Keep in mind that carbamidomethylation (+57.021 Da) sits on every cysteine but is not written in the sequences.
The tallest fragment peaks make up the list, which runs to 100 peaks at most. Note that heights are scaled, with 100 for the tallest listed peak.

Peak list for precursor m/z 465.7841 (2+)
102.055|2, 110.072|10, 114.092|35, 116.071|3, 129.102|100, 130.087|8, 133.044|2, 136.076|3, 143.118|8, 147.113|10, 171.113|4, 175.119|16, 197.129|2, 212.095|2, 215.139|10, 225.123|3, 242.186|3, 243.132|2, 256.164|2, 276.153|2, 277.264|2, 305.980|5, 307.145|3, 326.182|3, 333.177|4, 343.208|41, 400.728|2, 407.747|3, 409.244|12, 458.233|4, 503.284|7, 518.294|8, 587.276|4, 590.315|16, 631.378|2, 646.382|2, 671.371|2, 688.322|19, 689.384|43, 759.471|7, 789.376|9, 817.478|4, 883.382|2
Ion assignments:
147.113 y1+ +K
276.153 y2+ +E
333.177 y3+ +G
503.284 y5+ +GL
590.315 y6+ +S
689.384 y7+ +V
817.478 y8+ +K
409.244 y8++
242.186 b2+ +IK
129.102 y1-H2O+
130.087 y1-NH3+
671.371 y7-H2O+
400.728 y8-NH3++
102.055 imm E
Proposed peptide: IKVSGLGEK
Posterior probability: 99%
Elemental formula: C41H75N11O13; Error: -1.0 ppm; Backbone bonds with an ion: 7 of 8; Source protein: Filamin-A (FLNA, P21333); Location: 974-982; Organism: Homo sapiens; Residues the ladder does not order: G5-L6

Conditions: The sample derives from Homo sapiens. Conditions of this sample: run type: fraction series; material: kidney cortex biopsy, pooled; fraction: gel slice 06. Proteolysis was carried out with trypsin. Mass spectrometer: Q Exactive HF.